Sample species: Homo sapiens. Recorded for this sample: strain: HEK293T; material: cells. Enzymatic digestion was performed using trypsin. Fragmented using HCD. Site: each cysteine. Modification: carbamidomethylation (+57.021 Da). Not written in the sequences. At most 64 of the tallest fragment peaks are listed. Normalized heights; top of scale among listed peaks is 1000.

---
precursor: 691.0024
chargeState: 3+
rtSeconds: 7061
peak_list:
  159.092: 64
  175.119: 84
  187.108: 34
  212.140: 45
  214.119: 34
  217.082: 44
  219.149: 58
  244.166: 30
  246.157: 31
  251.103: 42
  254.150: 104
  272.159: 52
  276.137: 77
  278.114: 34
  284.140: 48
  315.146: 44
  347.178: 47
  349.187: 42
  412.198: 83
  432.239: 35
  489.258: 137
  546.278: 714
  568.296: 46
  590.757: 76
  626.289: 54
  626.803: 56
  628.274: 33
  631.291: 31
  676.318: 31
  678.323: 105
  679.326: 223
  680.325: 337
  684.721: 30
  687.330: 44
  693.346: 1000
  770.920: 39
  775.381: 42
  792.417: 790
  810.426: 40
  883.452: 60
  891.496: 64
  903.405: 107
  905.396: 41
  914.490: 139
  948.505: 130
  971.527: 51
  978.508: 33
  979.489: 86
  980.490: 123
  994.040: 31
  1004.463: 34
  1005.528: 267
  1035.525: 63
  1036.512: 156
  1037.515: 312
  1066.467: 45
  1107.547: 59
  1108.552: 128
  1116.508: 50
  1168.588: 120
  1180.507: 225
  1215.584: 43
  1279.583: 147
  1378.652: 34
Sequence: M[Oxidation]KPWQSEYGGVVFGGWAR
Match confidence: 99%
Modifications: oxidation on M1
Calculated monoisotopic mass: 2069.9782 Da
Measured neutral mass: 2069.985 Da
Annotation:
  175.12 y1
  246.16 y2
  432.24 y3
  489.26 y4
  546.28 y5
  693.35 y6
  347.18 y6 2+
  792.42 y7
  891.50 y8
  948.51 y9
  1005.53 y10
  1168.59 y11
  276.14 b2
  687.33 b5
  903.41 b7
  1066.47 b8
  1180.51 b10
  590.76 b10 2+
  1279.58 b11
  1378.65 b12
  676.32 y6-NH3
  775.38 y7-NH3
  212.14 b2-CH4SO
  1116.51 b10-CH4SO
  1215.58 b11-CH4SO
  631.29 b11-H2O 2+
  214.12 int. GGV
  217.08 int. SE
  278.11 int. YGG
  284.14 int. PW
  315.15 int. WQ
  412.20 int. PWQ
  628.27 int. PWQSE
  159.09 W immonium